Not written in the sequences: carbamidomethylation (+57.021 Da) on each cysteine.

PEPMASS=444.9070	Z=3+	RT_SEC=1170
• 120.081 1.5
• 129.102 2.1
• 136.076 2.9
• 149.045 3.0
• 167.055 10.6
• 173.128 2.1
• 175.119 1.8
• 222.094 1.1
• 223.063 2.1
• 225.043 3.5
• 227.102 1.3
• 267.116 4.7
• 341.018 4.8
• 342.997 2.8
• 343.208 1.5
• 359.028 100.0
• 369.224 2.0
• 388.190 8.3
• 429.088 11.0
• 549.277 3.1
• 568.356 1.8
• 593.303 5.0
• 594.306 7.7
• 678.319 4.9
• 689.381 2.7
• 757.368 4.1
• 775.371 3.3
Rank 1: M[Oxidation]AFVNSVAKPPR - fairly confident, 90%
Modifications: oxidation on M1; Molecular formula: C59H97N17O16S; Bonds covered: 3 of 11; Source protein: Elongin-A (ELOA, Q14241); Species: Homo sapiens; Neutral mass: 1331.699 Da; Order taken from the database: M1-V7, A8-K9
Peaks accounted for: Imm-F 120.081, y1 175.119, y3 369.224, y5 568.356

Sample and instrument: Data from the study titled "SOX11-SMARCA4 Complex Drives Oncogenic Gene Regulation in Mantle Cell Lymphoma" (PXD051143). Taxon: Homo sapiens. Experimental condition: strain: JVM2; material: nuclear protein extract; genotype: BioID2-SOX11 fusion; treatment: doxycycline 0.1 ug/mL and biotin 50 uM; time: 24 h; extract: streptavidin pull-down of biotinylated proteins. The proteins were cleaved with trypsin. MS2 spectra: HCD, acquired on Orbitrap Fusion Lumos.